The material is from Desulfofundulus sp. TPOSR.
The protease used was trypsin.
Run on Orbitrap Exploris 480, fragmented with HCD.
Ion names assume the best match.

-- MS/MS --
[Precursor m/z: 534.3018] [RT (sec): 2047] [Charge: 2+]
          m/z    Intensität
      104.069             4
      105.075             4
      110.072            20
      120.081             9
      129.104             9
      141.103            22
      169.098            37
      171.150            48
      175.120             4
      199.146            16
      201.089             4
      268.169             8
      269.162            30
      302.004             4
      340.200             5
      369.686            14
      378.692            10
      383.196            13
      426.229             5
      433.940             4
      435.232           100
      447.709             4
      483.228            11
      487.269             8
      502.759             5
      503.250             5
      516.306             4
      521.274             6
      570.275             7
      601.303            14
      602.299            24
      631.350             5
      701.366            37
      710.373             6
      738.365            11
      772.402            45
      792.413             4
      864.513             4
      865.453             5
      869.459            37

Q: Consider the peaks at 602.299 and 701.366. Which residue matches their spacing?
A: Between the peaks lies a gap of 99.067, matching valine (V), for which the residue mass is 99.068.

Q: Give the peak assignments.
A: 110.072 (imm H), 120.081 (imm F), 141.103 (internal PA-CO), 169.098 (internal PA), 171.150 (a2), 199.146 (b2), 268.169 (internal VPA), 269.162 (y2), 340.200 (y3), 383.196 (internal PAVD), 426.229 (y8-H2O^2+), 435.232 (y8^2+), 487.269 (y4), 601.303 (internal PAVDFA), 602.299 (y5), 701.366 (y6), 772.402 (y7), 869.459 (y8)

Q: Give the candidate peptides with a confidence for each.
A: VVPAVDFAHL (firm)

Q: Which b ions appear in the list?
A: b2.

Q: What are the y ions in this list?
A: y2, y3, y4, y5, y6, y7 and y8.

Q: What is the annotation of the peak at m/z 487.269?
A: The signal at m/z 487.269 corresponds to y4, namely the last 4 residues (FAHL), charge 1+.